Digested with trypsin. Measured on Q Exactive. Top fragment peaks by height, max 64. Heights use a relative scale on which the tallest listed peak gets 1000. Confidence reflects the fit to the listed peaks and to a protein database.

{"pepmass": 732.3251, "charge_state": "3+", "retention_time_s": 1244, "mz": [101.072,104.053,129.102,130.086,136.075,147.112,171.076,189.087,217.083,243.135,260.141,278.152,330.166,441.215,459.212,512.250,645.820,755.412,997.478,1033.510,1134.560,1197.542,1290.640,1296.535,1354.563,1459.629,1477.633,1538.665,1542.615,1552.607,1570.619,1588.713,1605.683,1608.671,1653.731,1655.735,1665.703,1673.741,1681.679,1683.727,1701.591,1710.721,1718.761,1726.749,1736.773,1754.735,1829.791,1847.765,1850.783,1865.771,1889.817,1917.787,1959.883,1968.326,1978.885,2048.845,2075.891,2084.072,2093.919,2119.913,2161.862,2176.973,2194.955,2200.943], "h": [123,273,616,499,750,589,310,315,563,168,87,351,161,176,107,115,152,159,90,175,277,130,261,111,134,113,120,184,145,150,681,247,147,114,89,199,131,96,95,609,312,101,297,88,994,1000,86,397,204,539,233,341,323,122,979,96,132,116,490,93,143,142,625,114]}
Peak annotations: 147.112 = y1 | 278.152 = y2 | 441.215 = y3 | 512.250 = y4 | 997.478 = y8 | 1477.633 = y12 | 1605.683 = y13 | 1736.773 = y14 | 1865.771 = y15 | 1978.885 = y16 | 2093.919 = y17 | 217.083 = b2 | 330.166 = b3 | 459.212 = b4 | 1570.619 = b13 | 1683.727 = b14 | 1754.735 = b15 | 1917.787 = b16 | 2048.845 = b17 | 129.102 = y1-H2O | 130.086 = y1-NH3 | 260.141 = y2-H2O | 1459.629 = y12-H2O | 1588.713 = y13-NH3 | 1718.761 = y14-H2O | 1847.765 = y15-H2O | 2075.891 = y17-H2O | 1552.607 = b13-H2O | 1665.703 = b14-H2O | 189.087 = a2 | 1542.615 = a13 | 1726.749 = a15 | 1889.817 = a16 | 2194.955 = precursor | 243.135 = int. LE | 101.072 = Imm-Q | 104.053 = Imm-M | 136.075 = Imm-Y
Sequences that fit:
#1 TDLEMQIESLNEELAYMK with a calcium ion in place of two protons (+37.947 Da) (unlocalised) [90%]
Neutral mass: 2193.953 Da